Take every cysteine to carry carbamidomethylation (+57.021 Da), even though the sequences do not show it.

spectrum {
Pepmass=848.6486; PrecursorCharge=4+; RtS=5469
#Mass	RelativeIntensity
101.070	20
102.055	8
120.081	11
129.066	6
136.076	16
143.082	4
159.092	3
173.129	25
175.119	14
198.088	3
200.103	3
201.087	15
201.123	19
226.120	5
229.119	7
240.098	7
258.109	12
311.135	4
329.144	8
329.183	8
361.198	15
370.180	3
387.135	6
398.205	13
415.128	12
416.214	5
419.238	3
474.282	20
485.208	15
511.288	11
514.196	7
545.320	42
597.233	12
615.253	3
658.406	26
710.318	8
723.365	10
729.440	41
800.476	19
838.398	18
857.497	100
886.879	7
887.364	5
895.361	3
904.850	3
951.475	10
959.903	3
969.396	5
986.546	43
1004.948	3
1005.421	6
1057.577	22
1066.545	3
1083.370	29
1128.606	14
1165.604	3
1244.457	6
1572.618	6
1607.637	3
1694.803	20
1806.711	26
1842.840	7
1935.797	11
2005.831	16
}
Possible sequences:
1. SLQSIGCSEVHVDNMDYAEQAAEGAALAIWR (prob. 0.99)
Modified residues: only the fixed ones
Elemental formula: C144H223N41O50S2
Error: +1.3 ppm
Bond coverage: 16 of 30
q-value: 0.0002
Order not fixed by the main ion series: S1-L2, I5-D16, A18-Q20
Identified fragments: 175.119 (y1+ +R), 361.198 (y2+ +W), 474.282 (y3+ +I), 545.320 (y4+ +A), 658.406 (y5+ +L), 729.440 (y6+ +A), 800.476 (y7+ +A), 857.497 (y8+ +G), 986.546 (y9+ +E), 1057.577 (y10+ +A), 1128.606 (y11+ +A), 201.123 (b2+ +SL), 329.183 (b3+ +Q), 416.214 (b4+ +S), 886.879 (b16++), 1935.797 (b17+ +Y), 398.205 (b4-H2O+), 511.288 (b5-H2O+), 959.903 (b17-NH3++), 173.129 (a2+), 129.066 (int(GA)), 143.082 (int(AA)), 200.103 (int(QA)), 201.087 (int(AE)), 229.119 (int(EV)), 240.098 (int(EQ-H2O)), 258.109 (int(EQ)), 329.144 (int(VDN)), 101.070 (immonium Q), 102.055 (immonium E), 136.076 (immonium Y), 159.092 (immonium W)

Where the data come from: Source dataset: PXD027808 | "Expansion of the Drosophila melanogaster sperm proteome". The origin of the sample is Drosophila melanogaster. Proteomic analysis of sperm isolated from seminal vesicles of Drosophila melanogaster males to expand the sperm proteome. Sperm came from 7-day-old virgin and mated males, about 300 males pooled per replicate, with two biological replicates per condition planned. Sample conditions: strain: w1118; material: sperm from seminal vesicles; time: 7 days old; medium: cornmeal medium. Protease for the digest: trypsin. Run on Q Exactive.